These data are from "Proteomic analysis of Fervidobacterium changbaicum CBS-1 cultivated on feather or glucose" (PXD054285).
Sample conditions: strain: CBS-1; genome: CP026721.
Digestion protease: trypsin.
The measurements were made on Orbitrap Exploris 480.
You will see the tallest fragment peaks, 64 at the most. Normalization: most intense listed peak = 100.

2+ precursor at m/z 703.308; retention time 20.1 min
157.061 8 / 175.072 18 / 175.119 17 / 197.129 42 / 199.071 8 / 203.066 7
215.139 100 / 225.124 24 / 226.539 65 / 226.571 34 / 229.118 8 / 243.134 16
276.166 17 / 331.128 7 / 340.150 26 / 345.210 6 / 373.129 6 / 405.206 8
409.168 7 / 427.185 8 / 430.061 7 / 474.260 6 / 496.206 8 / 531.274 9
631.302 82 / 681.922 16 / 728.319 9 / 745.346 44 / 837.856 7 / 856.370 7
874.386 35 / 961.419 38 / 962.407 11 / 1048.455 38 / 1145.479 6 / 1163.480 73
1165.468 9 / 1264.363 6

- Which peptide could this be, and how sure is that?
  EIDSSENPEETR (prob. 0.99)

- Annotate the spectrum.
  175.119 = y1 | 276.166 = y2 | 405.206 = y3 | 631.302 = y5 | 745.346 = y6 | 874.386 = y7 | 961.419 = y8 | 1048.455 = y9 | 1163.480 = y10 | 243.134 = b2 | 728.319 = y6-NH3 | 856.370 = y7-H2O | 1145.479 = y10-H2O | 225.124 = b2-H2O | 340.150 = b3-H2O | 427.185 = b4-H2O | 215.139 = a2 | 157.061 = int. SS-H2O | 175.072 = int. SS | 203.066 = int. DS | 229.118 = int. ID

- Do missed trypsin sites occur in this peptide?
  There are none.